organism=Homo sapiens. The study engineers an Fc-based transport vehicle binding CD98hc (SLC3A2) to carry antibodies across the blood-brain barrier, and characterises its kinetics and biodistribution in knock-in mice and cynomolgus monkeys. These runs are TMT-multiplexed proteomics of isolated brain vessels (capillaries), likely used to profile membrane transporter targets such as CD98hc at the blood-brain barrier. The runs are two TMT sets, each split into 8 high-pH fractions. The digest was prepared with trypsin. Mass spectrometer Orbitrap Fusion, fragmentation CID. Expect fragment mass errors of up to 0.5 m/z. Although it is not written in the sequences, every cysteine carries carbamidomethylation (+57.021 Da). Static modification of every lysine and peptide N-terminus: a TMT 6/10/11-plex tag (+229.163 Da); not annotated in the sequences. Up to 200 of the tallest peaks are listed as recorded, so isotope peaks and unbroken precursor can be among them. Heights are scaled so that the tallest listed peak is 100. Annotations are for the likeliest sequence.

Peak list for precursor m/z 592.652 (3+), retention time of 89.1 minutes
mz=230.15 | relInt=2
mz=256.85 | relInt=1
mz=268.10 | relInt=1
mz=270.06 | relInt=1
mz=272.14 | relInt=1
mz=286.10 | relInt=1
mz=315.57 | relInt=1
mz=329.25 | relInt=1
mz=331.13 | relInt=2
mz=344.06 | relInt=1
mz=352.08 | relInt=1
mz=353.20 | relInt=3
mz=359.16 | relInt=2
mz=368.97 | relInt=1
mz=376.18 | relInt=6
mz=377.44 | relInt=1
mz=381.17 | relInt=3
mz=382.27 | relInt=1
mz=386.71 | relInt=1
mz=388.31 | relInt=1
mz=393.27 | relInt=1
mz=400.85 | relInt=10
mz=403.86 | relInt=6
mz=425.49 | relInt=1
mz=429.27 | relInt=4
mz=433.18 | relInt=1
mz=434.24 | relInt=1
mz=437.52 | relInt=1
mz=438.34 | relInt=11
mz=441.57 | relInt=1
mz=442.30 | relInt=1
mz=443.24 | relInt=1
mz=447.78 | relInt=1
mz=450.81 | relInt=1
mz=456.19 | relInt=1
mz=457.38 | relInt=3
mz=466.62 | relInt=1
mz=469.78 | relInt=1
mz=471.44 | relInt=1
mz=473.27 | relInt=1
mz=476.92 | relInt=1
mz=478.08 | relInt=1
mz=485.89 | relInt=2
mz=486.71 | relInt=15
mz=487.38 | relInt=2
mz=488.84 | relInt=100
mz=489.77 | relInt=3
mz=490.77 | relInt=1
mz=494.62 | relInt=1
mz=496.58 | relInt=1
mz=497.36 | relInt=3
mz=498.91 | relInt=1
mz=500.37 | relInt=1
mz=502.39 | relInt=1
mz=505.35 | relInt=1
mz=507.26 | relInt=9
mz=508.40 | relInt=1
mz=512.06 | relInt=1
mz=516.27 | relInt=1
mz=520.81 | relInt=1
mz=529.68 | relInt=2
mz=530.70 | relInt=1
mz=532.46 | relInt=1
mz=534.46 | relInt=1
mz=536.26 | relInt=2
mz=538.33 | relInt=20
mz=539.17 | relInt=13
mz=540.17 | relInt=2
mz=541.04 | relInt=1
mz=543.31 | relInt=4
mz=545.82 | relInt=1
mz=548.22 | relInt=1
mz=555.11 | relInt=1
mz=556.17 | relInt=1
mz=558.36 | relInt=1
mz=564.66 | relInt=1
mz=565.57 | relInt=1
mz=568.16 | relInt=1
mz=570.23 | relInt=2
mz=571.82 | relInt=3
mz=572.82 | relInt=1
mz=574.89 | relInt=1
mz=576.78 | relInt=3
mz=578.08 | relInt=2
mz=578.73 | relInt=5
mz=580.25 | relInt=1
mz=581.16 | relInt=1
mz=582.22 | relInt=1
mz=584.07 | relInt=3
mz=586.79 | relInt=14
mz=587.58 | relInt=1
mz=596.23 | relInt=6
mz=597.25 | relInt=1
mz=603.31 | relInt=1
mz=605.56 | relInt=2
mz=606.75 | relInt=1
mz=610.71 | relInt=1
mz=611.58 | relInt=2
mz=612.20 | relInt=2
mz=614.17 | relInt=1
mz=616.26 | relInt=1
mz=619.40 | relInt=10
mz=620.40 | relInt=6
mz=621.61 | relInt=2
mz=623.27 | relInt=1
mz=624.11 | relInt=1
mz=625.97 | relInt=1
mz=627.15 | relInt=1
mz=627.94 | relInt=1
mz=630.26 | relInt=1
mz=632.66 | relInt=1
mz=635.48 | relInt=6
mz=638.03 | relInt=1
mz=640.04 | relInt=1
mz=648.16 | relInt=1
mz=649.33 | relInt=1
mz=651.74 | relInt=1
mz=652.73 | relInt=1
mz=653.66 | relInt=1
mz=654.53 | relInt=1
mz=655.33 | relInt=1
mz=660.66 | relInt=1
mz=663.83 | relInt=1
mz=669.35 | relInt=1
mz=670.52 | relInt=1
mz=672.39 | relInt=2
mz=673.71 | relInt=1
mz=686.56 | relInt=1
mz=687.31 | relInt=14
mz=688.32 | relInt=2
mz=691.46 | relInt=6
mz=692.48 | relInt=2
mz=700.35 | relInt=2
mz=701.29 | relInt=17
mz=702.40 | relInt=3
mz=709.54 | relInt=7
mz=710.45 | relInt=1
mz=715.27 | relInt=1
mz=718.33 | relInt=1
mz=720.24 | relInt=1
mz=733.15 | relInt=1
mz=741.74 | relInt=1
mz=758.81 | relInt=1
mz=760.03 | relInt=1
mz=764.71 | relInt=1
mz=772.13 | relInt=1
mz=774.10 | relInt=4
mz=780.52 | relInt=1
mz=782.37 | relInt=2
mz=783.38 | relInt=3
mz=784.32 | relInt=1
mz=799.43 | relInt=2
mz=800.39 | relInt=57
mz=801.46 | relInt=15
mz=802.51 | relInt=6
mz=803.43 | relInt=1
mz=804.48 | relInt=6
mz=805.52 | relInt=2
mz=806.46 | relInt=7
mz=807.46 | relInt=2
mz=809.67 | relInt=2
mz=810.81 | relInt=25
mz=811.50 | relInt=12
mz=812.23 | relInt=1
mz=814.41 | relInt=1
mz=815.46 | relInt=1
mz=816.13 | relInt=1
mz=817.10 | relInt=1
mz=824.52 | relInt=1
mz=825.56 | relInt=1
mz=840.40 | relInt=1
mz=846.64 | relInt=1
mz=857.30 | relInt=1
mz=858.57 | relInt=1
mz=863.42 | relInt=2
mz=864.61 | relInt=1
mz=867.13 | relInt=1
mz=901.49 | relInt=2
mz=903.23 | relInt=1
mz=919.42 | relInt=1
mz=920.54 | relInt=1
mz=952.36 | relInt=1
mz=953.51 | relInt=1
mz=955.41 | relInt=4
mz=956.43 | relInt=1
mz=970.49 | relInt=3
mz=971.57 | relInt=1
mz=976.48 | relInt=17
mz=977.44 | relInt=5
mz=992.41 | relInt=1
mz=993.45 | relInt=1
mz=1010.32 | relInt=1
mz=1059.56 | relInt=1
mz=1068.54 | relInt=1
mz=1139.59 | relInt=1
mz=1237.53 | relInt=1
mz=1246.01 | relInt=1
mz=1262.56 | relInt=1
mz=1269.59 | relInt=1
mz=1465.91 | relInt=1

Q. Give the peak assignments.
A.
- 376.18: y1+ +K
- 596.23: y3+ +GY
- 800.39: y5+ +M[+15.9949]G
- 400.85: y5++
- 901.49: y6+ +T
- 709.54: y11++
- 438.34: b6++
- 976.48: b7+ +T
- 488.84: b7++
- 619.40: b10++ +M[+15.9949]GG
- 701.29: b11++ +Y
- 782.37: y5-H2O+
- 783.38: y5-NH3+
- 429.27: b6-H2O++
- 586.79: p-H2O+++
- 597.25: y3+ isotope
- 784.32: y5-NH3+ isotope
- 801.46: y5+ isotope
- 977.44: b7+ isotope

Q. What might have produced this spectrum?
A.
* ETSLTNTM[+15.9949]GGYK (high)